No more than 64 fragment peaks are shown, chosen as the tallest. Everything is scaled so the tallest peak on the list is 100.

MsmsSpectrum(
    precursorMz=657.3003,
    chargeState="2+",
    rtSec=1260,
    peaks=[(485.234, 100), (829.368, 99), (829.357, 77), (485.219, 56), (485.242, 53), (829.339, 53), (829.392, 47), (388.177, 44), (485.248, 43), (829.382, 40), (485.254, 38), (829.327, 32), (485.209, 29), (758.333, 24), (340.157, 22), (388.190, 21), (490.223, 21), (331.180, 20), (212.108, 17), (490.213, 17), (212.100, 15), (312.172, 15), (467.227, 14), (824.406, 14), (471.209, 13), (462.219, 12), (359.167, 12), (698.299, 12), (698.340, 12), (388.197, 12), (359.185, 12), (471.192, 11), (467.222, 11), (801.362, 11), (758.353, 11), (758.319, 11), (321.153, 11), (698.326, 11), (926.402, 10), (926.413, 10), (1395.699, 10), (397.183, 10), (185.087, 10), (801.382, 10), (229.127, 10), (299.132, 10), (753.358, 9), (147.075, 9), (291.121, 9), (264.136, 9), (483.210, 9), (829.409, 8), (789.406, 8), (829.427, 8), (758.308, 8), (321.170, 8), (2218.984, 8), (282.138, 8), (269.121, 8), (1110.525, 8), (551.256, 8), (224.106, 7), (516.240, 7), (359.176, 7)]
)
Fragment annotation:
147.075	y(2)
388.177	y(5)
485.234	y(6)
824.406	y(11)
490.213	b(5)
758.333	b(9)
829.368	b(10)
926.413	b(11)
1110.525	b(13)
467.227	y(6)-H2O
462.219	a(5)
Call: MPGGFPGGGAPPSGGA (90%)
Modified residues: none
Molecular formula: C57H84N16O18S
Theoretical neutral mass: 1312.5870 Da
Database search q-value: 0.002
Protein: Heat shock cognate 71 kDa protein (HSPA8, P11142)
Protein's organism: Homo sapiens
Neutral mass: 1312.586 Da

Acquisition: Sample source (organism): Homo sapiens. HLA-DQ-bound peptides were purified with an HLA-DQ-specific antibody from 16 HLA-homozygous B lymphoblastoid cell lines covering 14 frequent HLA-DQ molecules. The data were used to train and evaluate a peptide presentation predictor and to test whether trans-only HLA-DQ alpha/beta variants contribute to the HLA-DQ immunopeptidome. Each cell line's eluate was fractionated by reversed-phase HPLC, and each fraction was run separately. Recorded for this sample: run type: fraction series; strain: IHW09043; material: HLA-homozygous B lymphoblastoid cells; medium: RPMI with 15% fetal bovine serum and sodium pyruvate; extract: HLA-DQ-bound peptides (SPVL3 antibody affinity eluate); fraction: RP-HPLC fraction 19. The analysis was done without digesting the sample with a protease. Data were collected on TripleTOF 5600.